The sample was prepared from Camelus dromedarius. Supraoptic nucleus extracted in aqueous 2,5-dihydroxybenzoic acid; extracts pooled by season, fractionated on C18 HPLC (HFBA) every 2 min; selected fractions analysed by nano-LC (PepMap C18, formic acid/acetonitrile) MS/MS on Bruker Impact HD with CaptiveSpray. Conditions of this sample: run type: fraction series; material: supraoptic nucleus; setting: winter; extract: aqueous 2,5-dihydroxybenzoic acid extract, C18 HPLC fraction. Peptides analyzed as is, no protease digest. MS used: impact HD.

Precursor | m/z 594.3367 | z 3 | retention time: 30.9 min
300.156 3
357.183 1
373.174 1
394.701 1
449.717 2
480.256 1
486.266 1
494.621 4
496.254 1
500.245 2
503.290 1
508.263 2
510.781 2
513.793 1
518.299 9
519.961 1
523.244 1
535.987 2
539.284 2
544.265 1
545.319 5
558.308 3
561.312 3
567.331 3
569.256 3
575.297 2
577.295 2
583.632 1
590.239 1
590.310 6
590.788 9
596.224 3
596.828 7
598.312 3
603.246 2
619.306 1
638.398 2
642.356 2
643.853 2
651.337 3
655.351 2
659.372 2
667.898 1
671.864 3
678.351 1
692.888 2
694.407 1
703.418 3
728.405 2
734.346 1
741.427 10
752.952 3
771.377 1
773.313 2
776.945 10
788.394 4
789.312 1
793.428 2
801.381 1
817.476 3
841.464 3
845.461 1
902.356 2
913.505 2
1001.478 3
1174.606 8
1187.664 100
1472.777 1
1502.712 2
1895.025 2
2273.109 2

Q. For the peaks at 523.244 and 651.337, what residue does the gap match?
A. Peak-to-peak difference 128.093; matches lysine (K), residue mass 128.095.

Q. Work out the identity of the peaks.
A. 523.244 (y4), 651.337 (y5 +K), 788.394 (y6 +H), 394.701 (y6++), 508.263 (y8++ +VQ), 741.427 (y12++), 494.621 (y12+++), 776.945 (y13++ +A), 518.299 (y13+++), 841.464 (y14++ +E), 561.312 (y14+++), 300.156 (b3 +VEA), 703.418 (b12++), 752.952 (b13++ +V), 817.476 (b14++ +E), 771.377 (y6-NH3), 694.407 (b12-H2O++)

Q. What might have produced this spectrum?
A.
1) VEAPKLKVQHKFVEE: confident